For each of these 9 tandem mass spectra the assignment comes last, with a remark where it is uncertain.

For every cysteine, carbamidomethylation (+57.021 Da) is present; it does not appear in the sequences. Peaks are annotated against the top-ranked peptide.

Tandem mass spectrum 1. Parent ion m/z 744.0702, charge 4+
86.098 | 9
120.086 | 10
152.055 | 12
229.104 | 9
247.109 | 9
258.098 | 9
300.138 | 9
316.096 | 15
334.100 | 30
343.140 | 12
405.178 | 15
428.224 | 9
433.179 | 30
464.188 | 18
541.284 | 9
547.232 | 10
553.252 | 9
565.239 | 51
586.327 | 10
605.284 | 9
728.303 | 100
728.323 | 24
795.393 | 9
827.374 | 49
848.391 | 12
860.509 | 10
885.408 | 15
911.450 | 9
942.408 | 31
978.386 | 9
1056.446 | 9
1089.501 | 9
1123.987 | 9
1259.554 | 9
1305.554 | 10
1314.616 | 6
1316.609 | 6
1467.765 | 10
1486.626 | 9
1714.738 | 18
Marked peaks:
y3: 464.188
y4: 565.239
y5: 728.303
y6: 827.374
y7: 942.408
b4: 433.179
y4-H2O: 547.232
y6-H2O^2: 405.178
y10-H2O: 1305.554
y15-NH3^2: 978.386
b3-H2O: 316.096
imm. L/I: 86.098
Assignment: DAM[+15.9949]VPMGGLLCMKDDSFFDVYTECR
Certainty: 90%
Modifications: oxidation on M3
Mass error: -0.2 ppm
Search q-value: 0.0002
Protein match: Tryptophanase (tnaA, Q8XB34)
Residues: 271-295

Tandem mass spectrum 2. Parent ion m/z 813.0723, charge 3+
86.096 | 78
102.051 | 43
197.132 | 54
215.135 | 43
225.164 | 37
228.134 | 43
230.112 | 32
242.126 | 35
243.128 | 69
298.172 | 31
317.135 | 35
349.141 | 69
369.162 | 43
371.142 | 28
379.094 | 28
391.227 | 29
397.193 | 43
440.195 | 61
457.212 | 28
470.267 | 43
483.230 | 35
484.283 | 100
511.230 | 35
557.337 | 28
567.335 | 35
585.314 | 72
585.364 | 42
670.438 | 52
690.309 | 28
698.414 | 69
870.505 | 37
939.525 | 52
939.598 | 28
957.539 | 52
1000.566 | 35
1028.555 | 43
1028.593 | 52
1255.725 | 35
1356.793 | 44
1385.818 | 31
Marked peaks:
b4: 484.283
b6: 698.414
b8: 870.505
b9: 957.539
b10: 1028.555
b12: 1255.725
b5-H2O: 567.335
b7-H2O^2: 391.227
b9-H2O: 939.525
b9-H2O^2: 470.267
int. ASA: 230.112
imm. L/I: 86.096
Assignment: RIVDTLTASALNEPS[+79.9663]AMAAALEL
Certainty: 85%
Modifications: phosphorylation on S15
Mass error: -0.8 ppm
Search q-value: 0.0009
Protein match: Malonyl CoA-acyl carrier protein transacylase (fabD, Q8X8I7)
Residues: 287-309

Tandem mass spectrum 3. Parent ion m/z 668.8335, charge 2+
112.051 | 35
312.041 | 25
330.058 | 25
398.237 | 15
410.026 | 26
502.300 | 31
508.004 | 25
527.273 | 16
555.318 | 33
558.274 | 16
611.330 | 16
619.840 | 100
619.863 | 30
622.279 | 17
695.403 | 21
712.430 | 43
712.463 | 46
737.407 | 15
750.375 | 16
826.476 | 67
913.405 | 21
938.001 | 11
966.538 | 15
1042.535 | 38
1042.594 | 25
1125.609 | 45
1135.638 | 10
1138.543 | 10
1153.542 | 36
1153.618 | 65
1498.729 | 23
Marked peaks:
y4: 502.300
y6: 712.430
y7: 826.476
y9: 1042.535
y6-NH3: 695.403
y10-H3PO4: 1125.609
precursor-H3PO4^2: 619.840
Assignment: LT[+79.9663]SENPIDLVR
Certainty: 95%
Modifications: phosphorylation on T2
Mass error: +6.7 ppm
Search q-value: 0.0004
Protein match: Fructose-bisphosphate aldolase class 1 (fbaB, P0A991)
Residues: 263-273

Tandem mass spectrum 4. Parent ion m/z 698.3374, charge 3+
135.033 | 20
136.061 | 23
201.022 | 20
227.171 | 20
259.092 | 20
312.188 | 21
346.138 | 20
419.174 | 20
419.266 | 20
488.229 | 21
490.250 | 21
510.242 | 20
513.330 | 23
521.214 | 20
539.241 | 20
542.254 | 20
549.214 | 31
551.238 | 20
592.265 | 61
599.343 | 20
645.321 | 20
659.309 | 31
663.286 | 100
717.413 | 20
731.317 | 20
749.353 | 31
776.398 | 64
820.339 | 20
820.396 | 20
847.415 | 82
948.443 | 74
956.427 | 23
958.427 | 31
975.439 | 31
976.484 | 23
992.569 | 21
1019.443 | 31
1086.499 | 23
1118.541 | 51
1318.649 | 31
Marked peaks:
y4: 521.214
y6: 663.286
y8: 847.415
y9^2: 488.229
b9: 948.443
b10: 1019.443
b11: 1118.541
y9-NH3: 958.427
b7-H2O: 731.317
int. PSCGF: 549.214
Assignment: LPSCGFSAQAVQALAACGER
Certainty: 90%
Modifications: only the fixed ones
Mass error: +3.5 ppm
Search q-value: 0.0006
Protein match: Glutaredoxin 4 (grxD, P0AC71)
Residues: 27-46

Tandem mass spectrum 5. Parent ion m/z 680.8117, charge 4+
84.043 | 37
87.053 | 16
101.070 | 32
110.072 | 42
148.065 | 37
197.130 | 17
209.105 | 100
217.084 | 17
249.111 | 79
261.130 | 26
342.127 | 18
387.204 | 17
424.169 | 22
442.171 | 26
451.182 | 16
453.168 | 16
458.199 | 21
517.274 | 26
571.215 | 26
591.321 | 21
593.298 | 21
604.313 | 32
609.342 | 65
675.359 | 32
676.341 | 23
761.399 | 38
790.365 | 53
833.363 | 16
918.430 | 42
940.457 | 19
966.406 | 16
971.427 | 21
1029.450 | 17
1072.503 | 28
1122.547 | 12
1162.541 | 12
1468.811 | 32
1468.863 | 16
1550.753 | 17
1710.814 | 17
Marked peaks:
y5: 517.274
y6: 604.313
y7: 675.359
y8: 790.365
y10: 918.430
b2: 261.130
b13: 1550.753
y12-H3PO4: 1072.503
b2-CH4SO: 197.130
b8-H2O: 940.457
imm. Q: 101.070
imm. H: 110.072
Assignment: LM[+15.9949]EIAQQQHAQQQT[+79.9663]AGADASANNAK
Certainty: 90%
Modifications: oxidation on M2 and phosphorylation on T14
Mass error: +5.7 ppm
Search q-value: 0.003
Protein match: Chaperone protein DnaK (dnaK, P0A6Z0)
Residues: 598-622

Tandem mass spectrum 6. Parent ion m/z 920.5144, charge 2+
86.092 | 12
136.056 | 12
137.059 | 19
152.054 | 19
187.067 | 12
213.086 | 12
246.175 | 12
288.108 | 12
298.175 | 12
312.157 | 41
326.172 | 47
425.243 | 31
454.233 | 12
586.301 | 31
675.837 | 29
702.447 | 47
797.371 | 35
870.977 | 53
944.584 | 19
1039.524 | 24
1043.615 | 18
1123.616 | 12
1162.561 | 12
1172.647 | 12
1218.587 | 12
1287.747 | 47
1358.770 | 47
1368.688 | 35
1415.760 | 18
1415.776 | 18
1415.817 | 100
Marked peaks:
y6: 702.447
y8: 944.584
y12: 1358.770
y13: 1415.760
y16^2: 870.977
b3: 312.157
b4: 425.243
b8: 797.371
b13: 1368.688
int. PDI: 326.172
int. PDIGA: 454.233
Assignment: VPDIGADEVEITEILVK
Certainty: 90%
Modifications: none
Mass error: +14.4 ppm
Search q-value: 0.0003
Protein match: Dihydrolipoyllysine-residue acetyltransferase component of pyruvate dehydrogenase complex (aceF, P06959)
Residues: 7-23

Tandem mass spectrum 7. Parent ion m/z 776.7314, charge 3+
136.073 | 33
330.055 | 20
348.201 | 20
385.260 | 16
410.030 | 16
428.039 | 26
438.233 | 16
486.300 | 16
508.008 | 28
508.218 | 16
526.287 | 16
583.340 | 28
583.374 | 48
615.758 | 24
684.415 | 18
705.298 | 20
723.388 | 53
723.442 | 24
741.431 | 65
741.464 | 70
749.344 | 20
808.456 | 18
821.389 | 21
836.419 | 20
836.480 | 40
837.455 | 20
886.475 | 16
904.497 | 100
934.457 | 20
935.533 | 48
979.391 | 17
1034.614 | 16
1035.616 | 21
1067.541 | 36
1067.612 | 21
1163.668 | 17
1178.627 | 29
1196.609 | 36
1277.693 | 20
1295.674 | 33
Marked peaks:
y3: 385.260
y4: 486.300
y6: 684.415
y7: 741.431
y8: 904.497
y10: 1196.609
y11: 1295.674
y8-H2O: 886.475
b5-H3PO4: 438.233
b10-H3PO4: 935.533
b11-H3PO4: 1034.614
Assignment: AS[+79.9663]PSLLDGIVVEYYGTPTPLR
Certainty: 65%
Other possibilities: ASPS[+79.9663]LLDGIVVEYYGTPTPLR (25%)
The fragments leave the site open.
Protein match: Ribosome-recycling factor (frr, P0A807)
Residues: 32-52

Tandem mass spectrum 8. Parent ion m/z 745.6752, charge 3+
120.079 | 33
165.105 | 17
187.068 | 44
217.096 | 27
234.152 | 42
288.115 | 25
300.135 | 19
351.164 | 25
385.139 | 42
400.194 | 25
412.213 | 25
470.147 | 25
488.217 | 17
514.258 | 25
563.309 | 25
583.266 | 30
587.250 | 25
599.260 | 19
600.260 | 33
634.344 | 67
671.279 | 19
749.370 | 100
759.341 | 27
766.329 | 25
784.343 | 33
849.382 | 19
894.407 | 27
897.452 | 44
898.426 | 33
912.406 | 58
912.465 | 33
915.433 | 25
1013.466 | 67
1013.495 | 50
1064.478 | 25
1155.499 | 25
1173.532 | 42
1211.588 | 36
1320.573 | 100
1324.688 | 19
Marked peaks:
y5: 563.309
y6: 634.344
y7: 749.370
y9: 1013.466
y10: 1173.532
y10^2: 587.250
y11: 1320.573
b2: 187.068
b6: 600.260
b9: 915.433
y8-H2O: 894.407
y10-H2O: 1155.499
y13-NH3^2: 759.341
b5-NH3: 470.147
b8-H2O: 784.343
b9-NH3: 898.426
a3: 288.115
imm. F: 120.079
Assignment: DAEGNITTIFCTYDADTLSK
Certainty: 90%
Modifications: only the fixed ones
Mass error: -0.5 ppm
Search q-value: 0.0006
Protein match: Glutamine--tRNA ligase (glnS, Q8X9H8)
Residues: 426-445

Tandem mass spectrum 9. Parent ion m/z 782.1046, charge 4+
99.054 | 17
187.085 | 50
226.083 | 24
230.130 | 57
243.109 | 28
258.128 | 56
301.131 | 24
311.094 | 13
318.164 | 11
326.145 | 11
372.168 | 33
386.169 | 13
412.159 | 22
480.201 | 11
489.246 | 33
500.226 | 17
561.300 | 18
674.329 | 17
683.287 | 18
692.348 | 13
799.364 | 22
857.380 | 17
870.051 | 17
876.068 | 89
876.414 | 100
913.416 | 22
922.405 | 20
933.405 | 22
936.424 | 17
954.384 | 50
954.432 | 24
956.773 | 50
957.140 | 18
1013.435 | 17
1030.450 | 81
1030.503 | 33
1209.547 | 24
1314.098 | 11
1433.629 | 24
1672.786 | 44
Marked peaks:
y5: 489.246
y10: 933.405
y11: 1030.450
y17: 1672.786
y26^3: 876.068
y28^3: 956.773
b2: 258.128
b3: 372.168
b4: 500.226
y6-NH3^2: 301.131
y11-NH3: 1013.435
b9-NH3: 922.405
a2: 230.130
int. NQ: 243.109
Assignment: AWNQPGNNGQDRDPWGSSKPGGNSEGNGNK
Certainty: 60%

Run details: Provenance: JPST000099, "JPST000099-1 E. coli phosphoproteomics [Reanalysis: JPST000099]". The sample derives from Escherichia coli. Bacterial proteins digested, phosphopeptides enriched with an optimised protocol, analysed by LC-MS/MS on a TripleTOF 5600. Digestion enzyme: trypsin. Spectra were acquired on TripleTOF 5600.